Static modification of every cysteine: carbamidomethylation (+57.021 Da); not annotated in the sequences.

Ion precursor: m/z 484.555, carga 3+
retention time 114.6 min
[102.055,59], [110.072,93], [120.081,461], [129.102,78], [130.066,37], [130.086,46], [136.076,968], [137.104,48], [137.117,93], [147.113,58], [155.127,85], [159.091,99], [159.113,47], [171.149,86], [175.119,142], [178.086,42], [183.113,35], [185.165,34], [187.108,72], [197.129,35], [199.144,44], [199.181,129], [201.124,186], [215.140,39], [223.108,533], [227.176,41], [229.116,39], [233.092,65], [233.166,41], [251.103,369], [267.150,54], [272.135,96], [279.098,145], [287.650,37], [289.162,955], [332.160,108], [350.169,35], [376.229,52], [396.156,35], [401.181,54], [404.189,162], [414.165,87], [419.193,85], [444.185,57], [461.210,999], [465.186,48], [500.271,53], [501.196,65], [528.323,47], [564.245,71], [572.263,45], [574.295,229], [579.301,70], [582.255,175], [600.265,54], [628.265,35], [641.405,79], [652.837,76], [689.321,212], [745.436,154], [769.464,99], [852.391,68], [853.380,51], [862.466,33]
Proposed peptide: SYYSVYDLGN[+0.9840]NR (very likely); alternatively SYYSVYDLGNN[+0.9840]R (long shot)
These differ only in where the modification sits.
Mods: deamidation on N10
Formula: C64H90N16O23
Calculated monoisotopic mass: 1450.6365 Da
Intensity explained: 68%
Bond coverage: 10 of 11
Source protein: Gastricsin (PGC, P20142)
Protein positions: 370-381
Measured neutral mass: 1450.643 Da
Peak assignments (top candidate): immonium Y (136.076), int. SV-CO (159.113), y1 (175.119), int. SV (187.108), int. DL-CO (201.124), a2 (223.108), int. DL (229.116), b2-H2O (233.092), b2 (251.103), y2-NH3 (272.135), int. YD (279.098), y5^2 (287.650), y2 (289.162), int. YSV-H2O (332.160), int. YSV (350.169), b3-H2O (396.156), y3 (404.189), b3 (414.165), y4-NH3 (444.185), y4 (461.210), b4 (501.196), y5 (574.295), b5-H2O (582.255), b5 (600.265), y6 (689.321), y7 (852.391)

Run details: The biological material was derived from Homo sapiens. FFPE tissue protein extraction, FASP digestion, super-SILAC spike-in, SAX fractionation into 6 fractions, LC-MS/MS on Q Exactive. Enzyme: trypsin. Fragmentation was done with HCD.